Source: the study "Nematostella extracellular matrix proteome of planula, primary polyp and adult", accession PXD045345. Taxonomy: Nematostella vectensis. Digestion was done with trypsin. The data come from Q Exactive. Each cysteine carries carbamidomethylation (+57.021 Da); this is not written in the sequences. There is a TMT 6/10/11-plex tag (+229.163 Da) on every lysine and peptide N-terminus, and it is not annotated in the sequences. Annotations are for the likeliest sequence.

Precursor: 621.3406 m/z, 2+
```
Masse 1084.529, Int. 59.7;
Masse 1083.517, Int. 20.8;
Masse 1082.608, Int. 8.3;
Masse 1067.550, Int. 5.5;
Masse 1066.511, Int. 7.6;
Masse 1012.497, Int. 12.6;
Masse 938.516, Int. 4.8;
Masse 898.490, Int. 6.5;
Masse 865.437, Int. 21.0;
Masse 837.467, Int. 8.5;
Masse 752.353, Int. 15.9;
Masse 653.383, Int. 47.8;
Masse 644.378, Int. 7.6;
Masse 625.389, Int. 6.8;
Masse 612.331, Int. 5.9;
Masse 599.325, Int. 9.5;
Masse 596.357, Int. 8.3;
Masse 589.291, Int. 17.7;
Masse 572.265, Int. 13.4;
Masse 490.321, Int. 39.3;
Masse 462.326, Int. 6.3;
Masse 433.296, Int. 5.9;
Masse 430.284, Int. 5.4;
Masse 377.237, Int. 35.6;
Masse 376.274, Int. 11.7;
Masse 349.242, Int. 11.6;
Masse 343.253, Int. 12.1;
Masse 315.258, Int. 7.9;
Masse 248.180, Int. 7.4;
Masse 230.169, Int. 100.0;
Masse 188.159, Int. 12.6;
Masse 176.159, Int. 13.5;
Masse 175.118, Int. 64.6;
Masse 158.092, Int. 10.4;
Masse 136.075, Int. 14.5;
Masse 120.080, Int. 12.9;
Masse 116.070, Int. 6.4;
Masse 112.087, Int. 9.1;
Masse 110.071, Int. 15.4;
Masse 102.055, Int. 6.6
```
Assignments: 102.06 -> Imm-E | 112.09 -> Imm-R-NH3 | 120.08 -> Imm-F | 136.08 -> Imm-Y | 158.09 -> y1-NH3+ | 175.12 -> y1+ | 230.17 -> tag ion | 349.24 -> a1+ | 377.24 -> b1+ | 462.33 -> a2+ | 490.32 -> b2+ | 572.27 -> y5-NH3+ | 589.29 -> y5+ | 612.33 -> parent-H2O++ | 625.39 -> a3+ | 653.38 -> b3+ | 752.35 -> y6+ | 837.47 -> b5+ | 865.44 -> y7+ | 938.52 -> b6+ | 1067.55 -> b7+
ID: FIYPSTER [firm, 99%]
PTMs: only the fixed ones | Precursor error: +0.9 ppm | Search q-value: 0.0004 | From protein: Cleavage and polyadenylation specificity factor subunit 1 (NEMVEDRAFT_v1g191927, A7SP44) | Protein positions: 1045-1052 | Order taken from the database: P4-S5